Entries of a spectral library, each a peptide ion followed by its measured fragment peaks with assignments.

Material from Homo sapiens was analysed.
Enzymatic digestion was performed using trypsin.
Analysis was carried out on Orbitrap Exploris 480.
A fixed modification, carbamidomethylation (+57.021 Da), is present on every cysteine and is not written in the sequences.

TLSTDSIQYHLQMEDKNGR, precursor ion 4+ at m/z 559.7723
187.144 (100.00) a2
226.451 (48.78)
159.092 (37.84)
592.254 (30.22)
129.102 (28.91)
917.937 (22.58) y15(2+) M+1
751.349 (20.35) b13-17(2+)
917.429 (17.81) y15(2+)
215.139 (15.47) b2
161.092 (15.21)
696.333 (14.17) y11(2+) M+1
130.066 (14.16)
705.342 (13.65)
860.417 (13.40) y14(2+) M+1
614.302 (13.22) y10(2+)
819.389 (11.96)
363.187 (11.94)
695.834 (11.79) y11(2+)
189.087 (11.52)
759.862 (11.00) b13(2+)
718.354 (10.51) b7
859.922 (10.11) y14(2+)
143.082 (9.91)
171.077 (9.70)
977.453 (9.08) y8
916.406 (8.92)
478.215 (8.79)
1091.531 (8.03) y9 M+1
147.113 (7.70)
286.104 (7.60) internal-STD-18
859.420 (7.60)
973.465 (7.31)
120.080 (7.31)
575.233 (7.11)
849.388 (6.87) y7
1090.528 (6.79) y9
956.442 (6.71)
817.399 (6.56)
802.367 (6.34)
474.278 (6.30) y4
143.118 (6.16)
187.088 (6.14)
835.397 (6.02)
918.924 (5.98)
428.251 (5.86)
933.421 (5.86)
373.139 (5.62)
391.148 (5.54) internal-STDS
304.113 (5.04) internal-STD
589.299 (4.89) y5
136.076 (4.80) immonium Y
909.421 (4.78)
645.971 (4.71)
173.129 (4.54)
745.366 (4.45)
1227.576 (4.38) y10
2137.032 (4.37)
542.271 (4.35) internal-IQYH
722.297 (4.29)
975.482 (4.18)
301.131 (4.14)
430.198 (3.85)
187.111 (3.80)
171.111 (3.78)
Assignment confidence: secure

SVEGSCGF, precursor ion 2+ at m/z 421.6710
120.081 (100.00) immonium F
159.113 (97.27) a2
166.086 (67.04) y1
226.451 (57.86)
187.108 (32.06) b2
129.102 (29.10)
133.043 (21.11) immonium C(cam)
223.109 (20.06) y2
364.720 (18.20)
177.102 (11.86)
248.070 (9.23) internal-SC
307.105 (9.16)
287.082 (8.95)
572.380 (6.78)
383.138 (6.71) y3
631.380 (6.49)
256.113 (6.11)
400.740 (5.95)
703.989 (5.35)
642.524 (5.30)
127.087 (5.26)
122.229 (4.80)
Assignment confidence: probable